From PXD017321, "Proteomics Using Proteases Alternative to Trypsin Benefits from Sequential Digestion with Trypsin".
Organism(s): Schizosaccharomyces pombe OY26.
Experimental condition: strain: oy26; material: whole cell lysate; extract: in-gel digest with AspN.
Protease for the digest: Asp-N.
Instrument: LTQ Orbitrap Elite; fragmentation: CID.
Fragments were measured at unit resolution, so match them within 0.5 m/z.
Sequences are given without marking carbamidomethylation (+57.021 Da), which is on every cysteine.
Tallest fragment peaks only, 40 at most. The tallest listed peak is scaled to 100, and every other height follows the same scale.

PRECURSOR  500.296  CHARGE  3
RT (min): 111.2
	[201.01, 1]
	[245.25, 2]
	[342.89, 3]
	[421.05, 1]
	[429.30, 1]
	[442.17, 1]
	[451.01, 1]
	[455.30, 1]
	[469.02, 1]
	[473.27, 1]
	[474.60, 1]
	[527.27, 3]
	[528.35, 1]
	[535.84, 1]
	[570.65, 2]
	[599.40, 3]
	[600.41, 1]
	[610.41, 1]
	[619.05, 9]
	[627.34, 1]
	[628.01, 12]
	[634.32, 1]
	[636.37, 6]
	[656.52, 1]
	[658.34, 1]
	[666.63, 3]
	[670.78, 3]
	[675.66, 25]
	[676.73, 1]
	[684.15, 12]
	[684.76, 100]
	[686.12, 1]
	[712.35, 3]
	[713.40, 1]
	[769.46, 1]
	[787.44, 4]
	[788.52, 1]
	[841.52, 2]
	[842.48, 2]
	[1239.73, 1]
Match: DLKELLEKTPSLI
Match probability: 99%
PTMs: none; Formula: C68H119N15O22; Explained intensity: 76%; Bonds covered: 6 of 12; Source protein: Serine/threonine-protein phosphatase T (ppt1, O43049); Observed mass: 1497.866 Da; Stretches of unproven order: D1-L2, K3-L5, K8-S11
Explained peaks:
  787.44 y7
  636.37 y11²⁺
  599.40 b5
  712.35 b6
  841.52 b7
  628.01 b11²⁺
  684.76 b12²⁺
  619.05 b11-H2O²⁺
  675.66 b12-H2O²⁺
  600.41 b5 M+1
  713.40 b6 M+1
  788.52 y7 M+1